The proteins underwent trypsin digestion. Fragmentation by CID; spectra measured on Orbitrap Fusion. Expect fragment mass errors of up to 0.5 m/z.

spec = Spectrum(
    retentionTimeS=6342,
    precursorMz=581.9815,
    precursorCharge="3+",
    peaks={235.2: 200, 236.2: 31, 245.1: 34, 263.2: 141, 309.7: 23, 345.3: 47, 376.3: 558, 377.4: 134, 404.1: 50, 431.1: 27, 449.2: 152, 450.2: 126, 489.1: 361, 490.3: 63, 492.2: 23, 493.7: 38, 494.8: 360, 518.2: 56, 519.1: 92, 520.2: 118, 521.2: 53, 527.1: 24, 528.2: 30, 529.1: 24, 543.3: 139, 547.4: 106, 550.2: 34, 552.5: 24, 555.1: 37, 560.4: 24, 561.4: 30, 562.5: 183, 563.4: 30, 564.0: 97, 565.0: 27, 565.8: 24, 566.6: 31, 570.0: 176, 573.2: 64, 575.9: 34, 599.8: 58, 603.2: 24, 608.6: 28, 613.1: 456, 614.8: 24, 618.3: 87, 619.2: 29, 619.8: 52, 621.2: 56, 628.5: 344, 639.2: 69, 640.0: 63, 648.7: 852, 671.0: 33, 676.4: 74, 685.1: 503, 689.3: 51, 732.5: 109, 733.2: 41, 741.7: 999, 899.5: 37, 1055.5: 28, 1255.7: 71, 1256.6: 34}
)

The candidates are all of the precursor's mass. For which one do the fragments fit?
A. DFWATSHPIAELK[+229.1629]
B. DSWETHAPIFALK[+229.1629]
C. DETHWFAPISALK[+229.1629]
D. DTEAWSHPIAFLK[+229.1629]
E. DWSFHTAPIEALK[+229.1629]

A (DFWATSHPIAELK[+229.1629]).

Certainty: 0.99
Fragment matches: y11^2 741.7, y10^2 648.7, y1 376.3, b12^2 685.1, y9^2 613.1, y2 489.1, y11^3 494.8, b11^2 628.5, a2 235.2, y8^2 562.5, b3 449.2, b2 263.2, y1 isotope 377.4, b4 520.2, y11-18^2 732.5, b10^2 564.0, y7^2 or b9-18^2 519.1, y3 618.3, b11 1255.7, b5 621.2, b4 isotope 521.2, y6 899.5, b11 isotope 1256.6, b9^2 528.2, y3 isotope 619.2, b9 1055.5, b3-18 431.1, b5-18 603.2